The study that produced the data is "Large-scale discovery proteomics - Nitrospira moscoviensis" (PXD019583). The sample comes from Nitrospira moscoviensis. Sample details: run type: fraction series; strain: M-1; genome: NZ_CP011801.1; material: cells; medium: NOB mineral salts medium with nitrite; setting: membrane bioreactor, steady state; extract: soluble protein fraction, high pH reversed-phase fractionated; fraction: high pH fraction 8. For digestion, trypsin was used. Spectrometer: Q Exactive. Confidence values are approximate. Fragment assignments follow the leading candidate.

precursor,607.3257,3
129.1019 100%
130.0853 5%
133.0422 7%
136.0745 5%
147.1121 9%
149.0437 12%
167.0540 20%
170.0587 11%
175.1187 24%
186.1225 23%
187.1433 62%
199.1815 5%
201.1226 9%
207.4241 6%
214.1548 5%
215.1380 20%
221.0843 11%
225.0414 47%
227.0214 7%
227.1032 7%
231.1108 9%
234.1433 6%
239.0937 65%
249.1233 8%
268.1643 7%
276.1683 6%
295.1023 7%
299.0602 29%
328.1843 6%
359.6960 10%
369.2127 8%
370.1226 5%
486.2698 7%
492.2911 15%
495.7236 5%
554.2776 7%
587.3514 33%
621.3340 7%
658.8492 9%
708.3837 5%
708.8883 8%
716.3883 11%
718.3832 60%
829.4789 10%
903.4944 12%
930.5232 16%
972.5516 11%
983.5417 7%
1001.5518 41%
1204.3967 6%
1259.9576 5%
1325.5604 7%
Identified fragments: y_1 (175.1187), y_4 (492.2911), y_5 (621.3340), y_6 (718.3832), y_6++ (359.6960), y_8 (903.4944), y_12++ (658.8492), y_13++ (708.3837), b_4-H2O (486.2698), a_2 (249.1233), y_13++ M+1 (708.8883)
Top candidate: EFKVEANVGKPEVAFR
Match confidence: 0.90
Modifications: none; Formula: C83H130N22O24; Monoisotopic mass: 1818.9628 Da; Error: -4.2 ppm; Intensity explained: 20%; Source protein: Elongation factor G (fusA, A0A0K2G9I2); Protein positions: 468-483; Neutral mass: 1818.955 Da